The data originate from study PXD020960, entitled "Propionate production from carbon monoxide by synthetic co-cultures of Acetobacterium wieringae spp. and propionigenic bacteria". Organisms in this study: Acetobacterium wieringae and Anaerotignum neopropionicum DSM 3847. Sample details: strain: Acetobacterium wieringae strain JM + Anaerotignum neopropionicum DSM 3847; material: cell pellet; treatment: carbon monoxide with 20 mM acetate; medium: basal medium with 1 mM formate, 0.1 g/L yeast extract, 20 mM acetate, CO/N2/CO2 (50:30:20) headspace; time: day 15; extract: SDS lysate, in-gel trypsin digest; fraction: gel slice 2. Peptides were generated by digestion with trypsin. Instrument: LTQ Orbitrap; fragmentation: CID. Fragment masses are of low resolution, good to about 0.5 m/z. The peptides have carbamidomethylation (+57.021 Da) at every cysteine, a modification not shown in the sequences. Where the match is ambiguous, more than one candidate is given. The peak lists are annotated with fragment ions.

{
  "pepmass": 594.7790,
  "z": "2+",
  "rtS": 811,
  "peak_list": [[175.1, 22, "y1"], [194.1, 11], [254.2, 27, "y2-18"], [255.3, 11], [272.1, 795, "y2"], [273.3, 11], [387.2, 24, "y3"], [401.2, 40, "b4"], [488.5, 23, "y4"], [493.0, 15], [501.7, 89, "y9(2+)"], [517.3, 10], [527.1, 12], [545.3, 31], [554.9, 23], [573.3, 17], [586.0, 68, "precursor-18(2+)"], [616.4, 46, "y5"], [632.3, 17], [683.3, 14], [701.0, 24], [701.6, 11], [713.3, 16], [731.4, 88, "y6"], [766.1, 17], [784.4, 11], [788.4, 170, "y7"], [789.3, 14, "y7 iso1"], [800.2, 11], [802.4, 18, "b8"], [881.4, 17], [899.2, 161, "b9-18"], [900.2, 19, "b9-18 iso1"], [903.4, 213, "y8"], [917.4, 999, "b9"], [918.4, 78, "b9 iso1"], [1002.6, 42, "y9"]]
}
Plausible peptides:
- VSVDGDQTDPR, 99%
PTMs: none
Molecular formula: C47H77N15O21
Bond coverage: 9 of 10
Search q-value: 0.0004
Source protein: R-phenyllactate dehydratase subunit alpha (fldB, A0A136WE19)
Organism: Anaerotignum neopropionicum
Observed mass: 1187.543 Da
Specificity: one end was not made by the enzyme
Stretches of unproven order: V1-S2